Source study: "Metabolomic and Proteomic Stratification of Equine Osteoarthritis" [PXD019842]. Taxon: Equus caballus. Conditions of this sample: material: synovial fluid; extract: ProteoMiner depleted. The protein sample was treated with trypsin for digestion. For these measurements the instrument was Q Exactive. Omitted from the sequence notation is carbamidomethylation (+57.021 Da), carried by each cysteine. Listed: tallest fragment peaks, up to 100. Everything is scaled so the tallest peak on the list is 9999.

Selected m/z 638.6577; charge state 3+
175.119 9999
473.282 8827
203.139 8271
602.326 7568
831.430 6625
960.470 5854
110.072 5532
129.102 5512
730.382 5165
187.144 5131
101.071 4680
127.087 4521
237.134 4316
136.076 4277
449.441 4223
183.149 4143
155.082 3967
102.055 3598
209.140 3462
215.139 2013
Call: LTSDQAAGPLETQEGLQR
Confidence in the match: probable, 90%
Close rivals: none in contention
PTMs: none
Precursor error: +1.2 ppm
Intensity explained: 63%
Bond coverage: 7 of 17
Species: Equus caballus
Order not shown by the fragments: L1-T2, S3-L10, G15-Q17
Peak assignments: {"y1": 175.119, "y4": 473.282, "y5": 602.326, "y6": 730.382, "y7": 831.430, "y8": 960.470, "b2": 215.139, "a2": 187.144, "internal-GP-CO": 127.087, "internal-GP": 155.082, "Imm-Q": 101.071, "Imm-E": 102.055}